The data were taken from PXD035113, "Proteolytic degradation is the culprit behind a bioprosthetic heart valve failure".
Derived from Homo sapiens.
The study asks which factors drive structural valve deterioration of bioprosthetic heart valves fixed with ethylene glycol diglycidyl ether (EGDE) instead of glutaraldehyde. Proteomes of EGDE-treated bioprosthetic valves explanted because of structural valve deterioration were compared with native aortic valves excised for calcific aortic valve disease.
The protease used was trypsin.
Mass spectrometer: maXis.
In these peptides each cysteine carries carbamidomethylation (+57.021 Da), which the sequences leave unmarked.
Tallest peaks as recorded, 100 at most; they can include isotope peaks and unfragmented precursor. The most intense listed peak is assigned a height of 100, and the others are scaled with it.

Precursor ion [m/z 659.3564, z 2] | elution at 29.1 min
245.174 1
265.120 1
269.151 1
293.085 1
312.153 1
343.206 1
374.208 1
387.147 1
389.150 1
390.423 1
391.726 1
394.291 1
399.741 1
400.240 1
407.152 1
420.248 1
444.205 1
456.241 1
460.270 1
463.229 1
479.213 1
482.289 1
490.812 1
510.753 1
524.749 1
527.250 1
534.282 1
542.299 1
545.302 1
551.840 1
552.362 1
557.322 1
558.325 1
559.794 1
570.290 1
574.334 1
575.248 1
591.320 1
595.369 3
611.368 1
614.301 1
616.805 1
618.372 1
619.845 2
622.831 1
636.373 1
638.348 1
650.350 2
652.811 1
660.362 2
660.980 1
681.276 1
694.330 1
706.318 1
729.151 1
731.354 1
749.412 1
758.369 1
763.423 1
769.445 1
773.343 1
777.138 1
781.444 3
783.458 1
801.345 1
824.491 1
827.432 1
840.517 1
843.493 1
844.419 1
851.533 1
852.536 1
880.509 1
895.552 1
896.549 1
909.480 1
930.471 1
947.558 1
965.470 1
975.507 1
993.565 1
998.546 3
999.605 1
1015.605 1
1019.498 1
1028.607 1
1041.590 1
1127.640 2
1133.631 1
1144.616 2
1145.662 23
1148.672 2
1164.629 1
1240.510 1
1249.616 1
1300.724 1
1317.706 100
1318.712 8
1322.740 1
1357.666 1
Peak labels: precursor+ = 1317.71, y(9)+ = 1145.66, precursor+ isotope = 1318.71, y(5)-NH3+ = 595.37, y(6)-NH3+ = 781.44, y(9)-H2O+ = 1127.64, precursor-H2O++ = 650.35, y(4)-NH3+ = 482.29, y(3)+ = 343.21, b(4)-H2O+ = 389.15, b(4)+ = 407.15, b(8)+ = 975.51, y(6)++ = 399.74, b(6)+ = 706.32
Best match: GDFSLWLRPAR
Confidence in the match: 60%
Observed mass: 1316.698 Da